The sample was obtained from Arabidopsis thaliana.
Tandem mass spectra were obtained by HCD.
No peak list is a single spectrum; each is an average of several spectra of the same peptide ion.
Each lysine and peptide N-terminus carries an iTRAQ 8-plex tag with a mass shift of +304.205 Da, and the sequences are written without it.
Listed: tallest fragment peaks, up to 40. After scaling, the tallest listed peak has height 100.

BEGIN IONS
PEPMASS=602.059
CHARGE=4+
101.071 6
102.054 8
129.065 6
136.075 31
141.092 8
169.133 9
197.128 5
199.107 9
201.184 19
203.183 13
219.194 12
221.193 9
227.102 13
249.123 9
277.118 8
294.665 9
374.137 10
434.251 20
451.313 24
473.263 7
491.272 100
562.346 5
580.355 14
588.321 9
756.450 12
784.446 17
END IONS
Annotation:
| m/z | ion |
|---|---|
| 451.313 | y1 +K |
| 580.355 | y2 +E |
| 434.251 | b1 +E |
| 491.272 | b2 +G |
| 588.321 | b3 +P |
| 784.446 | b5 +PV |
| 562.346 | y2-H2O |
| 473.263 | b2-H2O |
| 756.450 | a5 |
| 169.133 | internal-PV-CO |
| 197.128 | internal-PV |
| 199.107 | internal-PE-CO |
| 227.102 | internal-PE |
| 249.123 | internal-FE-CO |
| 277.118 | internal-FE |
| 374.137 | internal-PEM(ox) |
| 101.071 | Q immonium |
| 102.054 | E immonium |
| 136.075 | Y immonium |
Leading candidate: EGPPVFEQPEM(ox)TYEK - 90%
Chemical formula: C94[13C]14H165N23[15N]2O34S
Calculated monoisotopic mass: 2404.2082 Da
Matched intensity: 81%
Bond coverage: 6 of 14
Protein match: Ribulose bisphosphate carboxylase/oxygenase activase, chloroplastic (RCA, P10896)
Species: Arabidopsis thaliana